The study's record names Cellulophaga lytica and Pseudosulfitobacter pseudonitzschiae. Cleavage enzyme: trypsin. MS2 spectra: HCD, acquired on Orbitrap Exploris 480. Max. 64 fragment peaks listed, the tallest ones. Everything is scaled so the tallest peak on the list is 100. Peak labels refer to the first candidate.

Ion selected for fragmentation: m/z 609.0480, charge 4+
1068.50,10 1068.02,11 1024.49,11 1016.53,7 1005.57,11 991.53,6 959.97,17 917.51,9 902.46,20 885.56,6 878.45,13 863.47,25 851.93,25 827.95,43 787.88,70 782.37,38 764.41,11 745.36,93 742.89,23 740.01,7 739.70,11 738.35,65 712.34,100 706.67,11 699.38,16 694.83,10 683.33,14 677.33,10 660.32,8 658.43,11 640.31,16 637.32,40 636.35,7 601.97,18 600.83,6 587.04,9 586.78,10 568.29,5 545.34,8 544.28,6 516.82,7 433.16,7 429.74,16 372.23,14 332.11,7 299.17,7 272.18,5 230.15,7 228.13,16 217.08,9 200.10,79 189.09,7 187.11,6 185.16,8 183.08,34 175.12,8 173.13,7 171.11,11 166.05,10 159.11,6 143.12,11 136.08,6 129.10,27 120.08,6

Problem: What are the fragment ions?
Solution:
ion	m/z
internal IG-CO	143.12
internal VS-CO	159.11
internal IG	171.11
y1	175.12
b2-NH3	183.08
internal VS	187.11
internal SE-CO	189.09
b2	200.10
internal SE	217.08
internal QV	228.13
internal TK	230.15
b3	299.17
internal SED	332.11
y6 2+	372.23
y7 2+	429.74
internal SEDT	433.16
y9 2+	544.28
y14 3+	568.29
y15 3+	601.97
y10 2+	637.32
y16 3+	640.31
y17 3+	683.33
y11 2+	694.83
y18 3+	712.34
y12 2+	738.35
y19 3+	745.36
y13 2+	787.88
y14 2+	851.93
y15 2+	902.46
y16 2+	959.97
y17 2+	1024.49

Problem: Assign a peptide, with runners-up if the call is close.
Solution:
#1 AQVSEDTKVSDWNDDEIGRIR (99%)

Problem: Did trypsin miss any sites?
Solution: The peptide has 2, after K8 and R19.

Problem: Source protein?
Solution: Small ribosomal subunit protein uS13 (rpsM, F0RF15, Cellulophaga lytica), residues 37 to 57.